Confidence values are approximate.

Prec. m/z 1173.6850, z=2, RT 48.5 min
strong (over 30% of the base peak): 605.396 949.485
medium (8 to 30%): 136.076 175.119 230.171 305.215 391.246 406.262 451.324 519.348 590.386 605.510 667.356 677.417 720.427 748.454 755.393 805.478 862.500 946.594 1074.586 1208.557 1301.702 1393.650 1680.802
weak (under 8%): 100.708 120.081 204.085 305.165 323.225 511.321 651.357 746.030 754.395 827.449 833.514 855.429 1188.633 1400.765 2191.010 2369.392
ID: (tmtpro)-TLASAGGPDNLVLLDPGK(tmtpro)
Posterior probability: 99%
Not ruled out: none
Bonds covered: 15 of 17; Protein: Alpha-adducin (Add1, Q9QYC0); Location: 331-348; Protein's organism: Mus musculus; Observed mass: 2345.355 Da; Residues whose order the peaks leave open: P8-D9, P16-G17
Peak assignments: intact tag (305.215), b1 (406.262), y1 (451.324), b2 (519.348), b3 (590.386), y3 (605.396), b4 (677.417), y4 (720.427), b5 (748.454), b6 (805.478), y5 (833.514), b7 (862.500), y6 (946.594), b9 (1074.586), b10 (1188.633), b11 (1301.702), b12 (1400.765)
Another precursor seems to contribute: (tmtpro)-SFESTVGQGSDTYSYIFR, charge 2, m/z 1174.58; its peaks: y1 (175.119), b4 (755.393), y7 (949.485), y10 (1208.557), y12 (1393.650), y15 (1680.802)

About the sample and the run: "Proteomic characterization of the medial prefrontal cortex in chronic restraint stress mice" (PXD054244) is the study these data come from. organism=Mus musculus. The sample: material: medial prefrontal cortex. Protease: trypsin. Instrument: Orbitrap Fusion Lumos.